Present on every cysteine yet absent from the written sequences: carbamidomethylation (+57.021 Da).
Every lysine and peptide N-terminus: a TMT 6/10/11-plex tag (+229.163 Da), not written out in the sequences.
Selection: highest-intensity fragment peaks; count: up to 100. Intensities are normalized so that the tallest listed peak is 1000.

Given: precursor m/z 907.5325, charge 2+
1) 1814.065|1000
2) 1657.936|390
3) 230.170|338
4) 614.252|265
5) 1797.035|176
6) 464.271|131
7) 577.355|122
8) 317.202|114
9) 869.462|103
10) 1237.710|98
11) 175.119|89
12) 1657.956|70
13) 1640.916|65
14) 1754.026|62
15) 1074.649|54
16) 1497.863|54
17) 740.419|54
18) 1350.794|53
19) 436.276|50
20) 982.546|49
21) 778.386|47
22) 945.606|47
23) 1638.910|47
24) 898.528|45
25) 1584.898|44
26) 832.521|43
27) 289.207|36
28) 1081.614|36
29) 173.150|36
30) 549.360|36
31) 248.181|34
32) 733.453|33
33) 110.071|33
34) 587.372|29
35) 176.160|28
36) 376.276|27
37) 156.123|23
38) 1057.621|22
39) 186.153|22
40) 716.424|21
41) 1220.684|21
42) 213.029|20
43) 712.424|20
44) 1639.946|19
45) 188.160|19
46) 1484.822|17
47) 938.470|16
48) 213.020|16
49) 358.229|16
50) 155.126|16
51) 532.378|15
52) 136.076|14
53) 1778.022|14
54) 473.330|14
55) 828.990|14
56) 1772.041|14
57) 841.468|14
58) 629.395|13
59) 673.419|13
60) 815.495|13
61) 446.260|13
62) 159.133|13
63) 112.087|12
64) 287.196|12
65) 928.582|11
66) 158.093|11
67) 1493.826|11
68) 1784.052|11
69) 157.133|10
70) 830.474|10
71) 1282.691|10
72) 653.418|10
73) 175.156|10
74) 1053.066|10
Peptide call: SFLYEIVSNKR (prob. 0.99)
PTMs: only the fixed ones
Precursor mass error: +0.0 ppm
Explained intensity: 63%
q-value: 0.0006
Organism: Homo sapiens
Marked peaks:
- 112.087: imm. R-NH3
- 136.076: imm. Y
- 158.093: y(1)-NH3
- 175.119: y(1)
- 230.170: cleaved tag
- 289.207: a(1)
- 317.202: b(1)
- 436.276: a(2)
- 446.260: b(2)-H2O
- 464.271: b(2)
- 532.378: y(2)
- 549.360: a(3)
- 577.355: b(3)
- 629.395: y(3)-NH3
- 712.424: a(4)
- 716.424: y(4)-NH3
- 733.453: y(4)
- 740.419: b(4)
- 815.495: y(5)-NH3
- 832.521: y(5)
- 841.468: a(5)
- 869.462: b(5)
- 898.528: prec-H2O^2
- 928.582: y(6)-NH3
- 945.606: y(6)
- 982.546: b(6)
- 1057.621: y(7)-NH3
- 1074.649: y(7)
- 1081.614: b(7)
- 1220.684: y(8)-NH3
- 1237.710: y(8)
- 1282.691: b(9)
- 1350.794: y(9)
- 1497.863: y(10)
- 1639.946: b(10)
- 1814.065: prec

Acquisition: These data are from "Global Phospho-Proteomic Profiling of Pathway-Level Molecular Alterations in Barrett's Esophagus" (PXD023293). Origin (species): Homo sapiens. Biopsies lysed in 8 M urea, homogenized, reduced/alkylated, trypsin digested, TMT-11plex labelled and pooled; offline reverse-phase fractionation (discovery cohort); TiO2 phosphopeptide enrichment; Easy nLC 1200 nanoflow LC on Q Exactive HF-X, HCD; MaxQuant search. The sample: material: esophageal biopsy; multiplexed: Barrett's esophagus, paired adjacent normal and non-Barrett's control biopsies. Proteins were cut into peptides with trypsin. The instrument was Q Exactive HF-X. Processing: isotope clusters collapsed and converted to charge 1; other peaks left as measured.